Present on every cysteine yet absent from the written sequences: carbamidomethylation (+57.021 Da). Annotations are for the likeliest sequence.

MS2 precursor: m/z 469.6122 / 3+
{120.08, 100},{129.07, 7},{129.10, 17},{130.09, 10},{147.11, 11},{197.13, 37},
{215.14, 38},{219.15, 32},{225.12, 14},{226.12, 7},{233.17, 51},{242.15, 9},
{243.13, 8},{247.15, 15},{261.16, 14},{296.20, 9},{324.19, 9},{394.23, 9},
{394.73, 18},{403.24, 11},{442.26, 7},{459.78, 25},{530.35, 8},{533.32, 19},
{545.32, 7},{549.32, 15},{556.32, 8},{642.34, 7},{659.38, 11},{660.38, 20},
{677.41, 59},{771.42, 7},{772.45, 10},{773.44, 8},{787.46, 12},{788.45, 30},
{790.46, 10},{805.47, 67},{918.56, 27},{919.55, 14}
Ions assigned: imm. F 120.08 | y6+ 805.47 | y5+ 677.41 | a2+ 215.14 | internal-VF-CO 219.15 | y6-NH3+ 788.45 | y7+ 918.56 | y7++ 459.78 | y8++ 533.32 | y6-NH3++ 394.73 | y1-H2O+ 129.10 | internal-VF 247.15 | y2+ 261.16 | b2-H2O+ 225.12 | y1+ 147.11 | y6++ 403.24 | y1-NH3+ 130.09 | internal-LQ 242.15 | b3-H2O+ 324.19 | b2+ 243.13 | y4+ 530.35 | internal-LQFR 545.32
Candidates, best first:
1. ELVFLQFRLNK	99%
PTMs: none | Intensity explained: 69% | Cleavages seen: 8 of 10

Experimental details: Species sampled: Homo sapiens. Protein cleavage by trypsin. The technique used to fragment the peptides was HCD.